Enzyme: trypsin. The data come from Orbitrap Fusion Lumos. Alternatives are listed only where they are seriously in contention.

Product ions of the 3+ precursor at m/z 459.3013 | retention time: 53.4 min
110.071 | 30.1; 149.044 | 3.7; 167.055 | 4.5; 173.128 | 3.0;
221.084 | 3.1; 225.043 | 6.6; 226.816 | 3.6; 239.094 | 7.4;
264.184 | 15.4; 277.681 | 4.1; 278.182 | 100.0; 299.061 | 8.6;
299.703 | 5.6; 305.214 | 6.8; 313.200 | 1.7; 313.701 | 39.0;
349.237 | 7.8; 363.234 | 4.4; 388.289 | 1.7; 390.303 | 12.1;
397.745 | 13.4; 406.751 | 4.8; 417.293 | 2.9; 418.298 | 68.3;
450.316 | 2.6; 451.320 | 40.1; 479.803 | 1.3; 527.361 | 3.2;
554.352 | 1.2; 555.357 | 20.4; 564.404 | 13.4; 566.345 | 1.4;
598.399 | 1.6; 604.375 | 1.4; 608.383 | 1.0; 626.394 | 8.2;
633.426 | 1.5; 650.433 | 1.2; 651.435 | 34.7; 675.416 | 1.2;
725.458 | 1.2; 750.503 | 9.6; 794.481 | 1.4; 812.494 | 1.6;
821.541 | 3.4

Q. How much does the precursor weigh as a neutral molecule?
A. (m/z − 1.00728) × 3 = 1374.882 Da.

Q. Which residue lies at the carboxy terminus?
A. It is lysine (K).

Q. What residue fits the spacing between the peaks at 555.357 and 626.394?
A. Spacing 71.037 -> alanine (A), residue mass 71.037.

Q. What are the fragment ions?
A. immonium H at 110.071, b(2)++ at 278.182, intact tag at 305.214, b(3)++ at 313.701, b(4)++ at 363.234, a(1) at 390.303, b(5)-H2O++ at 397.745, b(5)++ at 406.751, b(1) at 418.298, y(1) at 451.320, y(6)++ at 479.803, a(2) at 527.361, b(2) at 555.357, y(2) at 564.404, a(3) at 598.399, b(3)-H2O at 608.383, b(3) at 626.394, y(3)-H2O at 633.426, y(3) at 651.435, b(4) at 725.458, y(4) at 750.503, b(5)-H2O at 794.481, b(5) at 812.494, y(5) at 821.541

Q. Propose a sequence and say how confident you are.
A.
- (tmtpro)-IHAVSIK(tmtpro) - 0.99

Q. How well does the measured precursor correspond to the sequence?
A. -1.7 ppm, based on a calculated m/z of 459.3021.

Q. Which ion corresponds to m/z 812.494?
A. The ion b(5) gives the peak at m/z 812.494; it corresponds to the first 5 residues (IHAVS), charge 1+.

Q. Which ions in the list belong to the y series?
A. y1, y2, y3, y4, y5 and y6.

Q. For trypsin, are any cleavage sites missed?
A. Missed cleavages: none.